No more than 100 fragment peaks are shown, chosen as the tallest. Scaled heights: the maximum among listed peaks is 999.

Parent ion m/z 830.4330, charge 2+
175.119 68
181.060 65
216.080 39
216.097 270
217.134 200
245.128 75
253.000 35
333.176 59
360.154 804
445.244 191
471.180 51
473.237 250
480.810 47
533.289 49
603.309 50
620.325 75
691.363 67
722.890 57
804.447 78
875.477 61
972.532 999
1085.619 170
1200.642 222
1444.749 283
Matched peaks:
- 333.176: y(3) +ADK
- 533.289: y(5) +SL
- 620.325: y(6) +S
- 691.363: y(7) +A
- 804.447: y(8) +L
- 875.477: y(9) +A
- 972.532: y(10) +P
- 1085.619: y(11) +L
- 1200.642: y(12) +D
- 1444.749: y(14) +PF
- 722.890: y(14)^2
- 216.097: b(2) +SQ
- 603.309: y(6)-NH3
- 217.134: internal PF-CO
- 245.128: internal PF
- 360.154: internal PFD
- 473.237: internal PFDL
Sequence: SQPFDLPALASSLADK
Confidence in the match: very strong
Other possibilities: none
Error: -0.1 ppm | Intensity explained: 88% | Bond coverage: 10 of 15 | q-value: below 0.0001 | Organism: Pseudomonas aeruginosa | Observed mass: 1658.851 Da | Residues whose order the peaks leave open: S1-Q2, P3-F4, S12-L13, A14-K16

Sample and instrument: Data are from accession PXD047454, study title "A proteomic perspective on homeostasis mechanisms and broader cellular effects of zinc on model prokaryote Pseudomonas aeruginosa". The sample originates from Pseudomonas aeruginosa PAO1. Proteins were digested with trypsin. Spectra from Q Exactive.